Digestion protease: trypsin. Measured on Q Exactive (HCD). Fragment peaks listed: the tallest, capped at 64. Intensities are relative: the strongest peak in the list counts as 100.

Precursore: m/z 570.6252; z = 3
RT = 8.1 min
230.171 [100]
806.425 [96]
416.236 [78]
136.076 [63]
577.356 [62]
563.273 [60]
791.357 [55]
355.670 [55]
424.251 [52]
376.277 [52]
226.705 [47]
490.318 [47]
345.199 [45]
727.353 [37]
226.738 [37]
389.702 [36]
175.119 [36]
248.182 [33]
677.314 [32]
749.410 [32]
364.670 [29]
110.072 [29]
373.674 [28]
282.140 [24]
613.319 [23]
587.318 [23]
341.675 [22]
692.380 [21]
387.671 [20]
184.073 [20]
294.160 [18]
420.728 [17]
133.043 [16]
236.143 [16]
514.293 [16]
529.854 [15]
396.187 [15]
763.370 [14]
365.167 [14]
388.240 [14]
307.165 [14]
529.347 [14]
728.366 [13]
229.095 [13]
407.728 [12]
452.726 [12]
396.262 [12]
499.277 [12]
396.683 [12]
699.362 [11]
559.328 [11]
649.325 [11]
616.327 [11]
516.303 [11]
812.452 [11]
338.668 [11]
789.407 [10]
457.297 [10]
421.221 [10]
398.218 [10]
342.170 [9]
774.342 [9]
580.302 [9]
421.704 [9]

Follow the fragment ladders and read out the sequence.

Converting the precursor at m/z 570.6252 (3+) to neutral mass gives 1708.854 Da.

y ions, from the C-terminus, starting at water plus a proton (19.018):
y1 376.277: +357.259 = K(+229.16)
y2 490.318: +114.041 = N
y3 577.356: +87.038 = S
y4 692.380: +115.024 = D
y5 749.410: +57.030 = G
y6 806.425: +57.015 = G
Last y ion to whole peptide (MH+): 903.44 = an unresolved gap

b-ion series, N-terminus onward, starting at 1.007 (a proton):
b1 345.199: +344.192 = D with the terminal +229.16
b2 416.236: +71.037 = A
b3 563.273: +147.037 = M(+15.99)
b4 677.314: +114.041 = N
b5 791.357: +114.043 = N

Between the cleavages of b 791.357 and y 806.425, by the precursor mass: 113.09 = L/I

The peptide in the match is [TMT6plex]-DAM[Oxidation]NNLGGDSNK[TMT6plex], at 1708.846 Da by calculation. Telling L from I takes more than these masses.

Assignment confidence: 99%
Labelled peaks:
* 230.171 = whole tag
* 806.425 = y6
* 416.236 = b2
* 577.356 = y3
* 563.273 = b3
* 791.357 = b5
* 376.277 = y1
* 490.318 = y2
* 345.199 = b1
* 727.353 = b5-64
* 677.314 = b4
* 749.410 = y5
* 613.319 = b4-64
* 692.380 = y4
* 763.370 = a5
* 388.240 = a2
* 728.366 = b5-64 isotope
* 499.277 = b3-64
* 649.325 = a4
* 789.407 = y6-17
* 774.342 = b5-17